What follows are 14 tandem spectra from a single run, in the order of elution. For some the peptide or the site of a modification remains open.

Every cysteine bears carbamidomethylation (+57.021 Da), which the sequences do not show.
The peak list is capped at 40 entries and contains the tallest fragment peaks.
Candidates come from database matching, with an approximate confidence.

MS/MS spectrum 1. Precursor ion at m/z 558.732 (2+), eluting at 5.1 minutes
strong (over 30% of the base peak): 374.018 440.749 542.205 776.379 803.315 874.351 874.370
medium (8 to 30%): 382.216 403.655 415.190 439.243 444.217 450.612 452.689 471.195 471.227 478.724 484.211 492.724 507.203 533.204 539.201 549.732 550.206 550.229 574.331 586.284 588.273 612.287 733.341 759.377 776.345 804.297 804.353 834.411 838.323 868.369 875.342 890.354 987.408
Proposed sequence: NQATSATS[Phospho]EK (35%); NQATS[Phospho]ATSEK (30%); NQATSAT[Phospho]SEK (15%); NQAT[Phospho]SATSEK (10%)
Fragment annotation, assuming the first:
mz,ion
415.190,b4
484.211,b5-H2O
549.732,precursor-H2O^2
550.229,precursor-NH3^2
776.379,y8-H3PO4
803.315,y7
874.351,y8

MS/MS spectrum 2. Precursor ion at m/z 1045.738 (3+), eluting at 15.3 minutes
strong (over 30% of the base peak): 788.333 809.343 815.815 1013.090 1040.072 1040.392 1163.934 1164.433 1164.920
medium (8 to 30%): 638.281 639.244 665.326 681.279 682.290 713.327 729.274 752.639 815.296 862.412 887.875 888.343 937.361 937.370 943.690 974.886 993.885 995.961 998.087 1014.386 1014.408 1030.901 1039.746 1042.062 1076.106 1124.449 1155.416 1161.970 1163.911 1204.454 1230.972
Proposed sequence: QSSYSQQPY[Phospho]NNQGQQQNMESSGS[Phospho]QGGR (20%); QSSYSQQPY[Phospho]NNQGQQQNMESS[Phospho]GSQGGR (20%); QSSYSQQPY[Phospho]NNQGQQQNMES[Phospho]SGSQGGR (15%)
Fragment annotation, assuming the first:
mz,ion
681.279,b6
809.343,b7
815.296,y8
815.815,y15^2
887.875,y17-H3PO4^2
993.885,y18^2
1013.090,precursor-H3PO4^3
1039.746,precursor-H2O^3
1040.072,precursor-NH3^3
1155.416,y20-NH3^2
1163.934,y20^2
1164.433,y20^2 13C

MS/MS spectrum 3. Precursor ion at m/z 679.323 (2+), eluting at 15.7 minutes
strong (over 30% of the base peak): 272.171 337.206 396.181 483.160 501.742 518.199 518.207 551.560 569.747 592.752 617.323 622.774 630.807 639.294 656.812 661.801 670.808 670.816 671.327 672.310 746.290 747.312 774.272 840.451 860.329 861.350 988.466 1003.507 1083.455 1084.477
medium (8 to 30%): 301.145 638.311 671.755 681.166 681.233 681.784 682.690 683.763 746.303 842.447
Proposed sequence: SNVS[Phospho]LLEPYQK (20%); SNVSLLEPY[Phospho]QK (15%); RTTMAT[Phospho]RTSPR (10%); S[Phospho]NVSLLEPYQK (5%)
Fragment annotation, assuming the first:
mz,ion
301.145,b3
670.808,precursor-NH3^2
1083.455,b9

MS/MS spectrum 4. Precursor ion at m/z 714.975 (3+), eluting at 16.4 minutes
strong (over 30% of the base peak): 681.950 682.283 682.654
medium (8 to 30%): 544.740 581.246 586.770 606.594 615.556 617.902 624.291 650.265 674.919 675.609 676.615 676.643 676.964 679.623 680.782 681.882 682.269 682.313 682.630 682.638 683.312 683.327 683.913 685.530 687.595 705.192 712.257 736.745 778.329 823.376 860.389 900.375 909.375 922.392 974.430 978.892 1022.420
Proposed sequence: VPEPPSSHSQGSGPSSGS[Phospho]PER (45%); VPEPPSSHSQGSGPSS[Phospho]GSPER (5%)
Fragment annotation, assuming the first:
mz,ion
586.770,b12-H2O^2
624.291,b13^2
681.950,y20^3
682.283,y20^3 13C
682.313,precursor-H3PO4^3
712.257,y6
860.389,y18-H3PO4^2
900.375,y18-H2O^2
909.375,y18^2
1022.420,y20^2

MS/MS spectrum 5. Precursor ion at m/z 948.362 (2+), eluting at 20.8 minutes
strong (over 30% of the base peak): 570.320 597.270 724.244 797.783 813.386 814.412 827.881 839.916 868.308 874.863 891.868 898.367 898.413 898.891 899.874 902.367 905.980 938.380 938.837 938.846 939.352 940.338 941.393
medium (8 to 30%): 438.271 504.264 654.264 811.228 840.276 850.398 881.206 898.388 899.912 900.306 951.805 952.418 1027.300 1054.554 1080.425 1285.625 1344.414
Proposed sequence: YNQT[Phospho]HY[Phospho]DFDNPPPK (85%); Y[Phospho]NQTHY[Phospho]DFDNPPPK (5%)
Theoretical neutral mass: 1894.6965 Da | Share of listed intensity explained: 16% | Cleavages seen: 4 of 13
Fragment annotation, assuming the first:
mz,ion
438.271,y4
724.244,b5
814.412,y7
939.352,precursor-H2O^2
1344.414,b9

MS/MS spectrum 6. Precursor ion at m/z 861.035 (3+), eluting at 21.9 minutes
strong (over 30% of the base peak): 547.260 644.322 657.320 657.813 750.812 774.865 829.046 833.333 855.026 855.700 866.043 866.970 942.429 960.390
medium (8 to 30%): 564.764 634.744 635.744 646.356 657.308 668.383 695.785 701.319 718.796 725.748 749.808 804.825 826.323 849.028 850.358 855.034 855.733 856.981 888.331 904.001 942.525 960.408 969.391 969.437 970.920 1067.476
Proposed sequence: KS[Phospho]EDGTPAEDGTPAATGGSQPPSMGR (45%); KSEDGT[Phospho]PAEDGTPAATGGSQPPSMGR (40%)
Fragment annotation, assuming the first:
mz,ion
547.260,y5
564.764,y12-NH3^2
634.744,b12^2
644.322,y6
657.320,y14^2
718.796,b14^2
804.825,b16^2
833.333,b17^2
855.034,precursor-H2O^3
942.429,y20^2
960.390,b20-H2O^2
969.391,b20^2

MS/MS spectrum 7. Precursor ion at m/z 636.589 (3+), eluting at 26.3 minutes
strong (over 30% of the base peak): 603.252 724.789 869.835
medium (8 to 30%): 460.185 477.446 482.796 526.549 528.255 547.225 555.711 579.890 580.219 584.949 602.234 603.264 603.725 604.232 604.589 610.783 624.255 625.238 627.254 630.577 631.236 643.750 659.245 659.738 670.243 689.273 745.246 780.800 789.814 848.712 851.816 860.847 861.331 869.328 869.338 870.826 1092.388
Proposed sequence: GICELENYHY[Phospho]GEESK (45%); GICELENY[Phospho]HYGEESK (45%)
Fragment annotation, assuming the first:
mz,ion
460.185,b4
603.725,y9^2
659.245,y10-H2O^2
659.738,y10-NH3^2
724.789,y11^2
780.800,y12-NH3^2
869.328,y13^2

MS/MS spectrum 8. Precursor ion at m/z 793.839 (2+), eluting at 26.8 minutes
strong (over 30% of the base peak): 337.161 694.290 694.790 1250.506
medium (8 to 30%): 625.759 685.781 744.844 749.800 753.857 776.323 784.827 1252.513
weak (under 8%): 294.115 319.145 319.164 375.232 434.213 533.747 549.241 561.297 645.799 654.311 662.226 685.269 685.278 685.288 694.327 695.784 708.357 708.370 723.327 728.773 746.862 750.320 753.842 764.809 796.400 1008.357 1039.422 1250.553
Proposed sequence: AQHPDY[Phospho]SFGELSR (99%)
Theoretical neutral mass: 1585.6562 Da | Share of listed intensity explained: 75% | Cleavages seen: 7 of 12
Fragment annotation:
mz,ion
319.145,b3-H2O
337.161,b3
375.232,y3
434.213,b4
549.241,b5
561.297,y5
625.759,y10^2
685.278,y11-H2O^2
685.781,y11-NH3^2
694.290,y11^2
694.790,y11^2 13C
708.370,y6
744.844,precursor-H3PO4^2
749.800,y12-NH3^2
784.827,precursor-H2O^2
1008.357,b8-H2O
1250.506,y10

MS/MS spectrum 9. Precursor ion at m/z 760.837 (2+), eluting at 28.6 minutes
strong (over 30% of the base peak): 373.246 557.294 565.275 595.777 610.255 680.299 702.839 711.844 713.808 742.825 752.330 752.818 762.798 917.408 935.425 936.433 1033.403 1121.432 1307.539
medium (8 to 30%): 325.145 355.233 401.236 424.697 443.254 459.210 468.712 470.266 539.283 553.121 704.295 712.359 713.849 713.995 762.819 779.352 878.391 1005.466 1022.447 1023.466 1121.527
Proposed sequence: LTSVSSS[Phospho]VDFDQR (50%); LTSVSS[Phospho]SVDFDQR (45%)
Fragment annotation, assuming the first:
mz,ion
424.697,y7-H3PO4^2
470.266,b5-H2O
557.294,b6-H2O
565.275,y4
610.255,y10^2
680.299,y5
704.295,y12^2
711.844,precursor-H3PO4^2
752.330,precursor-NH3^2
935.425,y8-H3PO4
936.433,y8-H3PO4 13C
1033.403,y8
1121.527,y10-H3PO4

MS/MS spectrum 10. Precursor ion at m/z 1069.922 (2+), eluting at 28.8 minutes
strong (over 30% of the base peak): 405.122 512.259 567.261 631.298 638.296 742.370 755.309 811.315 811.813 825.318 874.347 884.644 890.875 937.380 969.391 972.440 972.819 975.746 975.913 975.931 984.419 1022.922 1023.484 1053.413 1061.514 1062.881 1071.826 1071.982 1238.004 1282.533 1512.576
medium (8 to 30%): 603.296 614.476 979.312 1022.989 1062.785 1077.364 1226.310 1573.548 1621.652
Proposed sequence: SDSDLLTCS[Phospho]PTEDATM[Oxidation]GSR (60%); SDSDLLT[Phospho]CSPTEDATM[Oxidation]GSR (25%)
Fragment annotation, assuming the first:
mz,ion
405.122,b4
567.261,y5
631.298,b6
638.296,y6
811.315,y14^2
811.813,y14^2 13C
874.347,b8-H2O
1621.652,y14

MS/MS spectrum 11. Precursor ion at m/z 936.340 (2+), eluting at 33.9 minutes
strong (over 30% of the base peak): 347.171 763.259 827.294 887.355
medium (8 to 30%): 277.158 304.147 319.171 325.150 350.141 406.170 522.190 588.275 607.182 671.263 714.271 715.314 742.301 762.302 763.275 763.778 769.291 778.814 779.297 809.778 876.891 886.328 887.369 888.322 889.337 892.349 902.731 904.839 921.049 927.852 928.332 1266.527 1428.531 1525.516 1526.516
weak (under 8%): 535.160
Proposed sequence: FAQPGS[Phospho]FEY[Phospho]EYAM[Oxidation]R (40%); FAQPGS[Phospho]FEYEY[Phospho]AM[Oxidation]R (20%)
Fragment annotation, assuming the first:
mz,ion
304.147,y2-H2O
319.171,a3
347.171,b3
607.182,internal-Y[Phospho]EYA
714.271,y11-H3PO4^2
763.259,y11^2
827.294,y12^2
887.355,precursor-H3PO4^2
928.332,y6
1525.516,y11
1526.516,y11 13C

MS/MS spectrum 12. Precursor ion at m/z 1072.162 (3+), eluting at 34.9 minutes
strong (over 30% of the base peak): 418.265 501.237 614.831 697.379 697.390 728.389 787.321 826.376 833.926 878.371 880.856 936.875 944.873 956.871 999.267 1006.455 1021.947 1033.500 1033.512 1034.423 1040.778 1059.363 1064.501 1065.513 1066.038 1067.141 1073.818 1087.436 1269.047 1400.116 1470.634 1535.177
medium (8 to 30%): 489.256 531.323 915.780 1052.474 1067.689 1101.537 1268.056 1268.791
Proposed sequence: TVASQPISTQTLVEGENDEQSS[Phospho]TDQASAIK (30%); TVASQPISTQTLVEGENDEQSST[Phospho]DQASAIK (15%); TVASQPISTQTLVEGENDEQS[Phospho]STDQASAIK (10%)
Fragment annotation, assuming the first:
mz,ion
418.265,y4
697.390,b7
787.321,y14^2
944.873,y17^2
1052.474,y20-H3PO4^2

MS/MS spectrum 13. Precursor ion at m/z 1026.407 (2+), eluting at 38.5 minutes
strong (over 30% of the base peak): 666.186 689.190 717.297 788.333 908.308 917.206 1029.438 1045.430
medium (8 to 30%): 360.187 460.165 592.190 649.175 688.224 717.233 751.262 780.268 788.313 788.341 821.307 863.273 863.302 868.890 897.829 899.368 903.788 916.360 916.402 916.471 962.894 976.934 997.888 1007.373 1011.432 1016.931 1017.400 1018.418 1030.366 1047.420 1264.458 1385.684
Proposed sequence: GYSY[Phospho]DLEVEQAY[Phospho]DLAR (95%)
Theoretical neutral mass: 2050.7962 Da | Share of listed intensity explained: 41% | Cleavages seen: 8 of 15
Fragment annotation:
mz,ion
666.186,b5
717.297,y5
788.333,y6
899.368,y7-NH3
908.308,b7
916.360,y14^2
916.402,y7
997.888,y15^2
1007.373,b8
1017.400,precursor-H2O^2
1045.430,y8
1264.458,b10

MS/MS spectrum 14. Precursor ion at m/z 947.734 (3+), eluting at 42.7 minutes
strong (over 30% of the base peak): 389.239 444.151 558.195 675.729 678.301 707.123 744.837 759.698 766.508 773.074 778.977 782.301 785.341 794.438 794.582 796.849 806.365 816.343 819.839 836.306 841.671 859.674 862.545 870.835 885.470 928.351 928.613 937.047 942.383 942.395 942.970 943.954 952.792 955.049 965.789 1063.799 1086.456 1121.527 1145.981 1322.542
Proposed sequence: SIY[Phospho]NLNEDEELTHY[Phospho]GQSLADIEK (25%); SIY[Phospho]NLNEDEELTHYGQS[Phospho]LADIEK (25%)
Fragment annotation, assuming the first:
mz,ion
389.239,y3
444.151,b3
558.195,b4
819.839,b13^2
885.470,y8-H2O

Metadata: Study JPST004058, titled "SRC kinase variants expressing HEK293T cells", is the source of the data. Derived from Homo sapiens. Recorded for this sample: strain: HEK293T; material: cell lysate; extract: TiO2 phosphopeptide enrichment. Enzyme used for proteolysis: trypsin.